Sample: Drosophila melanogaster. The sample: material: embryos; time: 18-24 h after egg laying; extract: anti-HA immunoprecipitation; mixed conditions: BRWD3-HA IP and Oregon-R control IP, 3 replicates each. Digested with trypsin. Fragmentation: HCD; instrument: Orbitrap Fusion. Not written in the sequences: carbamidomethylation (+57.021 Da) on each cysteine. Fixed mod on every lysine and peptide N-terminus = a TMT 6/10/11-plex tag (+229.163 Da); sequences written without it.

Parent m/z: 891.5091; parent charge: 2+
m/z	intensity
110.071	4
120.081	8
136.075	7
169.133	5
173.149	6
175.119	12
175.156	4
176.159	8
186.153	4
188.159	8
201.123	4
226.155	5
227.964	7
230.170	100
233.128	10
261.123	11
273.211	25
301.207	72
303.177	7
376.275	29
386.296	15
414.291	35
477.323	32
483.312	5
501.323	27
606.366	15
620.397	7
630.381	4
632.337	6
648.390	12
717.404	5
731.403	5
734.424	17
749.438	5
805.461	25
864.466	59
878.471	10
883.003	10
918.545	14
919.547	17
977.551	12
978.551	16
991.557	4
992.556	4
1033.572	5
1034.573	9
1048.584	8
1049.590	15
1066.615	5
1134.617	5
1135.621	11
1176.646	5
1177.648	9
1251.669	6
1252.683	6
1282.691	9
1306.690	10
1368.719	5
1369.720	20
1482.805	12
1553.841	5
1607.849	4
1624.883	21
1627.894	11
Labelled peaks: 230.170 = whole tag, 301.207 = b1, 864.466 = b6, 414.291 = b2, 477.323 = y2, 376.275 = y1, 501.323 = b3, 805.461 = y5, 273.211 = a1, 734.424 = y4, 386.296 = a2, 606.366 = y3, 918.545 = y6, 977.551 = b7, 648.390 = b4, 120.081 = immonium F, 1048.584 = b8, 620.397 = a4, 632.337 = y9-H2O++, 749.438 = b5, 1368.719 = y10, 1134.617 = y8, 1033.572 = y7, 1176.646 = b9, 483.312 = b3-H2O, 717.404 = y4-NH3, 201.123 = int(IS), 630.381 = b4-H2O
Possible sequences: {"AISFTDIAQETK": "99%"}
Modified residues: only the fixed ones
Chemical formula: C74[13C]8H134N16[15N]2O25
Monoisotopic mass: 1780.9977 Da
Precursor error: +3.4 ppm
Intensity explained: 64%
Cleavages seen: 11 of 11
From protein: 26S proteasome non-ATPase regulatory subunit 13 (Rpn9, Q7KMP8)
Protein's organism: Drosophila melanogaster
Neutral mass: 1781.004 Da